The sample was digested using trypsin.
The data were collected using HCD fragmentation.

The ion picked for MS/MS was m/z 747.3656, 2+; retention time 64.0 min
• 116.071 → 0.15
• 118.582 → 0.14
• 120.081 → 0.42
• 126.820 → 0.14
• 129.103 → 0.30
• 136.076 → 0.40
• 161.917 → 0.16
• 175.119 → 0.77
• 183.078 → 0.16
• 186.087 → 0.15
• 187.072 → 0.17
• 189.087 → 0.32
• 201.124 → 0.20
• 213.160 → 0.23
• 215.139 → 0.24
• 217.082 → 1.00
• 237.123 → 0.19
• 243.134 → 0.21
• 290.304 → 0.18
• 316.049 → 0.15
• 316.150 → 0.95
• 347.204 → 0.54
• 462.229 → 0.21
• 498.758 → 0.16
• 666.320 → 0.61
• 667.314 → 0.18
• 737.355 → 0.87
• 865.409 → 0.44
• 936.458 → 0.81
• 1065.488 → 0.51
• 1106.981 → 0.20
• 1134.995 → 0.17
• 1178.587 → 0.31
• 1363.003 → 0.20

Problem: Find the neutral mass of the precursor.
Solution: Taking the proton mass 1.00728 off the m/z and then multiplying by 2 gives 1492.717 Da.

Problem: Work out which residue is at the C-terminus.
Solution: Arginine, symbol R.

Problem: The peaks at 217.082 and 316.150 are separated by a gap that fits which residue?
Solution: A gap of 99.068 fits valine (V), residue mass 99.068.

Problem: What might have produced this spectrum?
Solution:
#1 TDVLEAQAGFDTAR: 99%

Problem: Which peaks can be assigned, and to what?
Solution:
175.119,y1 +R
347.204,y3 +TA
462.229,y4 +D
666.320,y6 +GF
737.355,y7 +A
865.409,y8 +Q
936.458,y9 +A
1065.488,y10 +E
1178.587,y11 +L
217.082,b2 +TD
316.150,b3 +V
189.087,a2
213.160,VL internal
215.139,LE-CO internal
243.134,LE internal
120.081,immonium F

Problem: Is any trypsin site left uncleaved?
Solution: It has none.

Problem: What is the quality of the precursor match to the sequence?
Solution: The calculated m/z comes out at 747.3652, for an error of +0.6 ppm.

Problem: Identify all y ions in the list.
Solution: y1, y3, y4, y6, y7, y8, y9, y10 and y11.

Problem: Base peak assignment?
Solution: m/z 217.082: b2, the first 2 residues (TD), charge 1+.